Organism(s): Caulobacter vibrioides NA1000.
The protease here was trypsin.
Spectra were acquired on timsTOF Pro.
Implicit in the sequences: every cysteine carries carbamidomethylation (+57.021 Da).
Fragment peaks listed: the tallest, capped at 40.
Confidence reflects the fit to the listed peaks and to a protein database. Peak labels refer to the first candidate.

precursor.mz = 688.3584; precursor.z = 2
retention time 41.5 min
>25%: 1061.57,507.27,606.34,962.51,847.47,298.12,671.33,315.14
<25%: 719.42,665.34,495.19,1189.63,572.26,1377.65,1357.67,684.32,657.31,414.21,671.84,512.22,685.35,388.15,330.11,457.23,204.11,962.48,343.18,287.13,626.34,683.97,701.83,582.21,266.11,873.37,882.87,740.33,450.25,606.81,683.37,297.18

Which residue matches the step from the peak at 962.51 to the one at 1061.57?
That is a gap of 99.06, so it matches valine (V) (residue mass 99.07).

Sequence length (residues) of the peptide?
It contains 12 residues.

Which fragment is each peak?
450.25 = y4; 507.27 = y5 +G; 606.34 = y6 +V; 719.42 = y7 +L; 847.47 = y8 +Q; 962.51 = y9 +D; 1061.57 = y10 +V; 1189.63 = y11 +Q; 315.14 = b2 +WQ; 414.21 = b3 +V; 657.31 = b5 +DQ; 298.12 = b2-17; 512.22 = b4-17

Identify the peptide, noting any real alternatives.
1. WQVDQLVGGFAR: confident

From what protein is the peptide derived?
Gluconate 2-dehydrogenase subunit 3-family protein (CCNA_01707, A0A0H3C8M1), residues 83 to 94.

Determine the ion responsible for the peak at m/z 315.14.
m/z 315.14 is due to b2, that is, the first 2 residues (WQ), charge 1+.

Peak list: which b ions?
b2, b3 and b5.